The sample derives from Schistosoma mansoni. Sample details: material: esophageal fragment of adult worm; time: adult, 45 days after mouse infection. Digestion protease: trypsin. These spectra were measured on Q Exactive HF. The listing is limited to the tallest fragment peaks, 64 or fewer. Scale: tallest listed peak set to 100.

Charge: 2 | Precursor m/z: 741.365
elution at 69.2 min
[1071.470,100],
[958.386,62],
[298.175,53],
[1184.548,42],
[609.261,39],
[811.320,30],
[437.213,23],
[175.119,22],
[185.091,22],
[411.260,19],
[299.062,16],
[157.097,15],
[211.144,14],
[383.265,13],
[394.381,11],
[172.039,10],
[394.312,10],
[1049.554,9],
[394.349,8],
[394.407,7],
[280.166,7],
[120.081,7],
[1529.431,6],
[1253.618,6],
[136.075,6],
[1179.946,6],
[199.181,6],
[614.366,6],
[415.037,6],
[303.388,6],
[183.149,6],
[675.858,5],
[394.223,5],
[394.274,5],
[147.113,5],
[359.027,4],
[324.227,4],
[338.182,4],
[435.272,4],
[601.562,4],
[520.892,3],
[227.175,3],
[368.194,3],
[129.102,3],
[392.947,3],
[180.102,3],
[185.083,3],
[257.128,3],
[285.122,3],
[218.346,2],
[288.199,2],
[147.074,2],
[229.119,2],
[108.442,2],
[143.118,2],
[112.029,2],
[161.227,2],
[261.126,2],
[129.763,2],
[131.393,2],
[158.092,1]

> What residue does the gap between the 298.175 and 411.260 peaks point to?
The gap equals 113.085 and corresponds to leucine or isoleucine (L/I), which has a residue mass of 113.084.

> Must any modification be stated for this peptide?
No modification to report.

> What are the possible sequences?
SPLIIFSDGDFDR, confident

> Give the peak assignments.
F immonium (120.081) | a(2) (157.097) | y(1)-17 (158.092) | y(1) (175.119) | internal PL-28 (183.149) | b(2) (185.091) | internal LI-28 (199.181) | internal PL (211.144) | internal LI (227.175) | b(3)-18 (280.166) | b(3) (298.175) | internal PLI (324.227) | a(4) (383.265) | b(4) (411.260) | y(3) (437.213) | y(5) (609.261) | y(7) (811.320) | y(8) (958.386) | y(9) (1071.470) | y(10) (1184.548)

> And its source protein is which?
Putative aldehyde dehydrogenase (G4VN20), residues 292 to 304.